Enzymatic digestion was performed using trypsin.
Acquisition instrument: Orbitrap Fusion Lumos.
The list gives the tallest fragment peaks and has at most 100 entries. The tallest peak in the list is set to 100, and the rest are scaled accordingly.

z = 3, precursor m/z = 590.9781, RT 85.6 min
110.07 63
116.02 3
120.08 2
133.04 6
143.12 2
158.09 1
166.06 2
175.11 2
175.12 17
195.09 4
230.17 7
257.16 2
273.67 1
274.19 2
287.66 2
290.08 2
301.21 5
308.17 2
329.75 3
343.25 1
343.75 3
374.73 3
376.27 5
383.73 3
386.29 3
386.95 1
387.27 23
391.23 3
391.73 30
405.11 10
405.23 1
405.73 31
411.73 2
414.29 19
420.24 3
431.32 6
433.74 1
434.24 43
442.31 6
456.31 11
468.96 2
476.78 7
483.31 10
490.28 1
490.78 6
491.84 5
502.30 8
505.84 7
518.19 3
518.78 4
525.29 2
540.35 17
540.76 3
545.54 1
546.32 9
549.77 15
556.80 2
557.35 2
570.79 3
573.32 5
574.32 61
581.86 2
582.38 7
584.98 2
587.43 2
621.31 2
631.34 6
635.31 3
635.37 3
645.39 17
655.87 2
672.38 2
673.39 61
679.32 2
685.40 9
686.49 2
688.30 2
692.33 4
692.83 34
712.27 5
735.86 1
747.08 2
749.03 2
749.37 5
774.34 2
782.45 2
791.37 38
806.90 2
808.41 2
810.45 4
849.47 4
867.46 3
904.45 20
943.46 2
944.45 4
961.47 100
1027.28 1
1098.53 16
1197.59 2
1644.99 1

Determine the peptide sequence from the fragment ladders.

The precursor m/z of 590.9781 at charge 3+ translates to a neutral mass of 1769.912 Da.

y ladder, read from the C-terminal end, beginning with water plus a proton (19.018):
y1 175.12: +156.10 = R
y2 274.19: +99.07 = V
y3 387.27: +113.08 = L/I
y4 502.30: +115.03 = D
y5 631.34: +129.04 = E
y6 791.37: +160.03 = C(+57.02)
y7 904.45: +113.08 = L/I
y8 961.47: +57.02 = G
y9 1098.53: +137.06 = H
y10 1197.59: +99.06 = V
Delta (MH+ - last y): 573.33 = a gap of unknown composition

Start at 1.007 (a proton) and follow the b series from the N-terminus:
b1 301.21: +300.20 = A with the terminal +229.16
b2 414.29: +113.08 = L/I
b3 574.32: +160.03 = C(+57.02)
b4 673.39: +99.07 = V
b5 810.45: +137.06 = H
b6 867.46: +57.01 = G

[+229.1629]-ALC[+57.0215]VHGIC[+57.0215]EDLVR matches; calculated mass 1769.912 Da. The mass differences alone cannot distinguish L from I.

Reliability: confident
Interpreted peaks: [(110.07, "immonium H"), (133.04, "immonium C(cam)"), (158.09, "y1-NH3"), (175.12, "y1"), (195.09, "int. HG"), (230.17, "whole tag"), (257.16, "y2-NH3"), (274.19, "y2"), (290.08, "int. C[+57.0215]E"), (301.21, "b1"), (308.17, "int. HGI"), (386.29, "a2"), (387.27, "y3"), (405.11, "int. C[+57.0215]ED"), (405.73, "b5^2+"), (414.29, "b2"), (434.24, "b6^2+"), (490.78, "b7^2+"), (502.30, "y4"), (518.19, "int. IC[+57.0215]ED"), (540.76, "y9-H2O^2+"), (546.32, "a3"), (549.77, "y9^2+"), (570.79, "b8^2+"), (574.32, "b3"), (584.98, "p-H2O^3+"), (631.34, "y5"), (635.31, "b9^2+"), (645.39, "a4"), (673.39, "b4"), (679.32, "y11^2+"), (692.83, "b10^2+"), (735.86, "y12^2+"), (749.37, "b11^2+"), (774.34, "y6-NH3"), (782.45, "a5"), (791.37, "y6"), (810.45, "b5"), (867.46, "b6"), (904.45, "y7"), (943.46, "y8-H2O"), (944.45, "y8-NH3"), (961.47, "y8"), (1098.53, "y9"), (1197.59, "y10")]